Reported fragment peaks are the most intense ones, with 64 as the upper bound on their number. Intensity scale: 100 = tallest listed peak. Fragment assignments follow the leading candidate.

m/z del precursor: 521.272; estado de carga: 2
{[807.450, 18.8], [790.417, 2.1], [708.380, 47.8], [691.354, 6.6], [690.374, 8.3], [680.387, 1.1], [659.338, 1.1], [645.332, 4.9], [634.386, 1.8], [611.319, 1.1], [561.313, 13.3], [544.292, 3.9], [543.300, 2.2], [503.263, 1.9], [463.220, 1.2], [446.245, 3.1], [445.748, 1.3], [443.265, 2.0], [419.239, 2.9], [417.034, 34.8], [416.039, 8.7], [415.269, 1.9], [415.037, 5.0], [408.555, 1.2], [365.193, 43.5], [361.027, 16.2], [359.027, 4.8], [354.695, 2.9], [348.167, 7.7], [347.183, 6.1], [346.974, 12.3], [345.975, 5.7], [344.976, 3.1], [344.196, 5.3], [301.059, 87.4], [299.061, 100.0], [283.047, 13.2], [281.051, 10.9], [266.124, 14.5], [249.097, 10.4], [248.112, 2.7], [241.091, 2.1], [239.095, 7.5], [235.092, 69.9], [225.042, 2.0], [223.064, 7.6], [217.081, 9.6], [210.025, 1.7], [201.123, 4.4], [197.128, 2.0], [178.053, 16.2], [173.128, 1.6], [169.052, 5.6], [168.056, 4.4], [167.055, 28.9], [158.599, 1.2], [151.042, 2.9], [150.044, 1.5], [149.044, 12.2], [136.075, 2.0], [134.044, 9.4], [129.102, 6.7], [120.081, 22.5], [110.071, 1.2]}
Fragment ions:
m/z 235.092: y2+
m/z 708.380: b6+
m/z 365.193: b3+
m/z 120.081: imm. F
m/z 807.450: b7+
m/z 266.124: b2+
m/z 561.313: b5+
m/z 249.097: b2-NH3+
m/z 217.081: y2-H2O+
m/z 134.044: y1+
m/z 690.374: b6-H2O+
m/z 348.167: b3-NH3+
m/z 691.354: b6-NH3+
m/z 347.183: b3-H2O+
m/z 344.196: int PVF
m/z 201.123: int VT
m/z 544.292: b5-NH3+
m/z 354.695: b6++
m/z 248.112: b2-H2O+
m/z 543.300: b5-H2O+
m/z 790.417: b7-NH3+
m/z 443.265: int VPVF
m/z 197.128: int VP
m/z 173.128: int VT-CO
m/z 445.748: b8-H2O++
m/z 110.071: imm. H
m/z 463.220: y4-H2O+
m/z 680.387: a6+
m/z 659.338: y6-H2O+
Proposed peptides:
1. QHVPVFVTD, 99%
Chemical formula: C48H72N12O14; Bonds covered: 6 of 8; Protein's organism: Escherichia coli; Measured neutral mass: 1040.529 Da; Peptide ends: one end was not made by the enzyme; Stretches of unproven order: Q1-H2, P4-V5

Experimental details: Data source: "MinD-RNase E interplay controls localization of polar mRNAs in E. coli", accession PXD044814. The sample material stems from Escherichia coli. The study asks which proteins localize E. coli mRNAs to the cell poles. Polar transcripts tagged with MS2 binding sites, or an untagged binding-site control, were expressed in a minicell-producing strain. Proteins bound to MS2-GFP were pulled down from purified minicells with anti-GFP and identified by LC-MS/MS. Minicells purified and lysed; anti-GFP pull-down of MS2-GFP-bound mRNA-protein complexes; on-bead trypsin digestion, C18 stage tips; nano-UPLC (Easy-nLC1000) 240-min gradient on Q Exactive Plus, HCD; MaxQuant/Perseus analysis. The proteins had been digested by trypsin. MS/MS acquired on Q Exactive Plus. These are deconvoluted peaks, so an ion of higher charge, the precursor included, can appear at its 1+ m/z.